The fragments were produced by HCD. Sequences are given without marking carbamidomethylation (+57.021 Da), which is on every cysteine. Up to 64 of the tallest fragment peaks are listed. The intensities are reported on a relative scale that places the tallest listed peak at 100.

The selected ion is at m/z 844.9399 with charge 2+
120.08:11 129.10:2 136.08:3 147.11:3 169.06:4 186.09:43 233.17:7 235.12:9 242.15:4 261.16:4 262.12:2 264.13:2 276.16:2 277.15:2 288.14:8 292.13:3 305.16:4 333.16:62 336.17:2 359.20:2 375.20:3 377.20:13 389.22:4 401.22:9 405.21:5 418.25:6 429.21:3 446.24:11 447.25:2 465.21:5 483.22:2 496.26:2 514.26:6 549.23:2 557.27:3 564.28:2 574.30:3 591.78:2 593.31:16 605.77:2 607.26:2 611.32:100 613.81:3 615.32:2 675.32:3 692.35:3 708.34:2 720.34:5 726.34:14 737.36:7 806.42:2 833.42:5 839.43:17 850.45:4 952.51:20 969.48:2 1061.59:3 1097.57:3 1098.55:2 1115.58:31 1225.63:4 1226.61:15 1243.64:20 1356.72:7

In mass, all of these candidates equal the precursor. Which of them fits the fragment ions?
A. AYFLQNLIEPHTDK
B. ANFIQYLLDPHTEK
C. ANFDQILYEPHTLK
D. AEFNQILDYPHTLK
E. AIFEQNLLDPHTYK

B = ANFIQYLLDPHTEK. Ion matches (b and y): 6 for A, 17 for B, 4 for C, 1 for D and 1 for E.

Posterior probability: 0.99
Explained peaks: 611.32 [y5]; 333.16 [b3]; 186.09 [b2]; 1115.58 [y9]; 952.51 [y8]; 1243.64 [y10]; 839.43 [y7]; 593.31 [y5-H2O]; 1226.61 [y10-NH3]; 726.34 [y6]; 377.20 [y3]; 120.08 [imm(F)]; 446.24 [b4]; 235.12 [int. PH]; 1356.72 [y11]; 233.17 [int. FI-CO]; 737.36 [b6]; 418.25 [a4]; 514.26 [y4]; 465.21 [int. PHTE]; 720.34 [b6-NH3]; 833.42 [b7-NH3]; 405.21 [int. IQY]; 1225.63 [y10-H2O]; 389.22 [int. FIQ]; 305.16 [a3]; 242.15 [int. IQ]; 850.45 [b7]; 169.06 [b2-NH3]; 261.16 [int. FI]; 574.30 [b5]; 613.81 [y10-NH3^2]; 429.21 [b4-NH3]; 1097.57 [y9-H2O]; 147.11 [y1]; 557.27 [b5-NH3]; 375.20 [int. NFI]; 292.13 [int. QY]; 136.08 [imm(Y)]; 262.12 [int. NF]; 129.10 [y1-H2O]; 359.20 [y3-H2O]; 708.34 [y6-H2O]; 496.26 [y4-H2O]; 336.17 [int. PHT]; 277.15 [int. YL]; 264.13 [int. QY-CO]; 276.16 [y2]; 1098.55 [y9-NH3]